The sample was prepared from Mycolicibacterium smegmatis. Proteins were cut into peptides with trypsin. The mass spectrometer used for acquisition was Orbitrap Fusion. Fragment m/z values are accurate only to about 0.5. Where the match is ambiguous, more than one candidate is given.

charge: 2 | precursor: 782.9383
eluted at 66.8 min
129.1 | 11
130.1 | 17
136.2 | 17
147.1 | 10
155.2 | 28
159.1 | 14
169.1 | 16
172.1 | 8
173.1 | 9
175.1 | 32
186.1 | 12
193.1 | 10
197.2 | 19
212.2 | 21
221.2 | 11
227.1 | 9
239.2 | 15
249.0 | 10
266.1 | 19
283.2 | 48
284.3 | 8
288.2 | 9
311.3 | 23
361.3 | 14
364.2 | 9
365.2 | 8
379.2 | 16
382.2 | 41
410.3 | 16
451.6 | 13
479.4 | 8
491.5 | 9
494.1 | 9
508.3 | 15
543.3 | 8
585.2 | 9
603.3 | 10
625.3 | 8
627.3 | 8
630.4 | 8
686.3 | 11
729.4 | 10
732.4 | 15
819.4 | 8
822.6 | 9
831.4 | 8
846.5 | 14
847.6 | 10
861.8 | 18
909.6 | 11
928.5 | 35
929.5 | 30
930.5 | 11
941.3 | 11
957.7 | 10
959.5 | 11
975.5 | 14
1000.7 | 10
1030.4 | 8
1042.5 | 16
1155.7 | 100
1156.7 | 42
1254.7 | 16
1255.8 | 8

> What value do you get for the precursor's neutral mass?
The m/z less the proton mass (1.00728), all multiplied by 2, is 1563.862 Da.

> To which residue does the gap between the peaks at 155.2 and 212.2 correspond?
Measured gap 57.0 versus residue mass 57.0: a match to glycine (G).

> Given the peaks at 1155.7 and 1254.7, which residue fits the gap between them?
The gap is 99.0, which matches valine (V), residue mass 99.1.

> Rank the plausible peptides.
GPGVVPVLSESPGTIR
Certainty: confident, 99%

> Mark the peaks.
b2 155.2
y1 175.1
b3 212.2
a4 283.2
y2 288.2
b4 311.3
a5 382.2
b5 410.3
a6 479.4
y5 543.3
y6 630.4
y8 846.5
y9 959.5
y11 1155.7
y11 iso1 1156.7
y12 1254.7
y12 iso1 1255.8

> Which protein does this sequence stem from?
CAIB/BAIF family protein (MSMEG_2073, A0QU46), residues 350 to 365.

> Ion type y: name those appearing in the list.
y1, y2, y5, y6, y8, y9, y11 and y12.